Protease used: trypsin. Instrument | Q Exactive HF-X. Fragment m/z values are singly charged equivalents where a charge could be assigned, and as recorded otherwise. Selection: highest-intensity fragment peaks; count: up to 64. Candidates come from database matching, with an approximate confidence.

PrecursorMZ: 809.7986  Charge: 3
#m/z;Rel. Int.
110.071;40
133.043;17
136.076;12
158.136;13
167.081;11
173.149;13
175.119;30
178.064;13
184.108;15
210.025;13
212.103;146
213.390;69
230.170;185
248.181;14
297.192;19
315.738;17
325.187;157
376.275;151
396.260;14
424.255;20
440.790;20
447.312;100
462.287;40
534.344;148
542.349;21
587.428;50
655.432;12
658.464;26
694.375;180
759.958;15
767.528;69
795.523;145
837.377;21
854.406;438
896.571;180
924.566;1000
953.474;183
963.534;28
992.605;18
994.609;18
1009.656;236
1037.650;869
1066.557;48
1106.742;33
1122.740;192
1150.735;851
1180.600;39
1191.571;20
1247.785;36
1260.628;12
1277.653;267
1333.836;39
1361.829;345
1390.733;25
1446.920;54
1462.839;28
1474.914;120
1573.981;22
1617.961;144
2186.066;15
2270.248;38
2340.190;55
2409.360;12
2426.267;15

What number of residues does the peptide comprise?
Length: 15 residues.

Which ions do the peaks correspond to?
110.071: Imm-H; 133.043: Imm-C(cam); 184.108: internal PN-CO; 212.103: internal PN; 230.170: intact tag; 325.187: internal LPN; 376.275: y1; 424.255: internal PNLV; 447.312: y2; 534.344: y3; 587.428: b1; 658.464: b2; 694.375: y4; 767.528: a3; 795.523: b3; 837.377: y5-NH3; 854.406: y5; 896.571: a4; 924.566: b4; 953.474: y6; 1009.656: a5; 1037.650: b5; 1066.557: y7; 1122.740: a6; 1150.735: b6; 1180.600: y8; 1247.785: b7; 1260.628: y9-NH3; 1277.653: y9; 1333.836: a8; 1361.829: b8; 1390.733: y10; 1446.920: a9; 1474.914: b9; 1573.981: b10

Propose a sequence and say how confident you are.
{"(tmt)-K(tmt)AHEILPNLVC(cam)C(cam)SAK(tmt)": "99%"}

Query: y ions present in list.
y1, y2, y3, y4, y5, y6, y7, y8, y9 and y10.

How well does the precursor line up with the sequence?
The error is -0.3 ppm, given a calculated m/z of 809.7988.

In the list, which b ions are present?
b1, b2, b3, b4, b5, b6, b7, b8, b9 and b10.